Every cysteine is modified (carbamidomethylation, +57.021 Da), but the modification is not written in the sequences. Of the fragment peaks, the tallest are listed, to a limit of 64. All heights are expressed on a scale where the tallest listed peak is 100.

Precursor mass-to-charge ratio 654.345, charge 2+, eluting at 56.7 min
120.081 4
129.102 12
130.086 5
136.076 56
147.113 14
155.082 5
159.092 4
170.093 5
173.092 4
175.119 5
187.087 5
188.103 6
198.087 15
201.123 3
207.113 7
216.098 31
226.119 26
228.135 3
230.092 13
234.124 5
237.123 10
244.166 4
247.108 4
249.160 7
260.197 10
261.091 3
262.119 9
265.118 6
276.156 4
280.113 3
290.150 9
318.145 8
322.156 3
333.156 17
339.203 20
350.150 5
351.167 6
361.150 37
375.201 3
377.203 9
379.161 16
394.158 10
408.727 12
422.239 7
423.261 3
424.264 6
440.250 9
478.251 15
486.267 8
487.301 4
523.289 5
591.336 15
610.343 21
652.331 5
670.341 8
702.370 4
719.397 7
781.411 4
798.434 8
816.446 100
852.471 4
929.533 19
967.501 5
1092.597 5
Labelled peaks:
m/z 147.113: y1 +K
m/z 276.156: y2 +E
m/z 377.203: y3 +T
m/z 478.251: y4 +T
m/z 591.336: y5 +L
m/z 719.397: y6 +Q
m/z 816.446: y7 +P
m/z 408.727: y7^2
m/z 929.533: y8 +L
m/z 1092.597: y9 +Y
m/z 216.098: b2 +[+43.0058]-AT
m/z 379.161: b3 +Y
m/z 129.102: y1-H2O
m/z 130.086: y1-NH3
m/z 702.370: y6-NH3
m/z 798.434: y7-H2O
m/z 198.087: b2-H2O
m/z 361.150: b3-H2O
m/z 188.103: a2
m/z 351.167: a3
m/z 226.119: PQ internal
m/z 237.123: TY-CO internal
m/z 247.108: TY-H2O internal
m/z 265.118: TY internal
m/z 339.203: LPQ internal
m/z 440.250: PQLT internal
m/z 670.341: PQLTTE internal
m/z 136.076: imm. Y
Proposed peptide: [+43.0058]-ATYLPQLTTEK [99%]
Modified residues: carbamylation on the N-terminus
Molecular formula: C58H94N14O20
Intensity explained: 68%
Backbone bonds with an ion: 9 of 10
Protein match: Short/branched chain specific acyl-CoA dehydrogenase, mitochondrial (ACADSB, P45954)
Residues: 160-170

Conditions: The sample was obtained from Homo sapiens. Sample details: clinical group: histologically normal; time: adult; material: CD4+ T cells; extract: basic reversed-phase peptide fractionation; method: basic reversed-phase fractionation, LTQ Orbitrap Elite; fraction: 10. Proteins were proteolysed with trypsin. Precursor fragmentation: HCD.